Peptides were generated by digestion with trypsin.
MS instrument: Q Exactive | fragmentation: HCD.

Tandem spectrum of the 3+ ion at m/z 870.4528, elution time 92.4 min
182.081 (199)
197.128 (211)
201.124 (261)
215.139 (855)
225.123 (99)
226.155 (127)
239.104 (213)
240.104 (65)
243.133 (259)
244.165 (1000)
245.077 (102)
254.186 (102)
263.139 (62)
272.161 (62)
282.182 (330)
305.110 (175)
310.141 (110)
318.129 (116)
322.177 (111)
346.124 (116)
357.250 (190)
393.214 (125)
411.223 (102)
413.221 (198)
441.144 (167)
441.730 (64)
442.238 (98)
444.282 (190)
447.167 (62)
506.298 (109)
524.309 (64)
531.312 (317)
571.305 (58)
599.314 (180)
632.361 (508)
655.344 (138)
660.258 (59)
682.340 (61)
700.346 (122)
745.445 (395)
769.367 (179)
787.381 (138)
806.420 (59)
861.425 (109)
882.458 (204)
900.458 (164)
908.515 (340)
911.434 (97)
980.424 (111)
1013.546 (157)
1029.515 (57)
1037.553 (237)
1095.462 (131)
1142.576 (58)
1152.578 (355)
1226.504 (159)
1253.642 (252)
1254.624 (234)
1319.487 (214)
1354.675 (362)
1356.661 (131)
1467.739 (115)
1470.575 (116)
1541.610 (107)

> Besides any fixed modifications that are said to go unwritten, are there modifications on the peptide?
Negative.

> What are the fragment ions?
{"244.17": "y2 +PK", "357.25": "y3 +L", "444.28": "y4 +S", "531.31": "y5 +S", "632.36": "y6 +T", "745.45": "y7 +L", "908.52": "y8 +Y", "1037.55": "y9 +E", "1152.58": "y10 +D", "1253.64": "y11 +T", "1354.68": "y12 +T", "1467.74": "y13 +L", "243.13": "b2 +EI", "411.22": "b4 +PA", "524.31": "b5 +I", "655.34": "b6 +M", "1029.52": "b9 +WTS", "1142.58": "b10 +L", "226.16": "y2-H2O", "225.12": "b2-H2O", "322.18": "b3-H2O", "393.21": "b4-H2O", "506.30": "b5-H2O", "215.14": "a2", "201.12": "int SL", "245.08": "int DE", "282.18": "int IPA", "318.13": "int MW", "346.12": "int TDE", "413.22": "int PAIM", "700.35": "int PAIMWT"}

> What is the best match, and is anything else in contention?
1. EIPAIMWTSLLTTDEYLTSSLPK, probability 0.99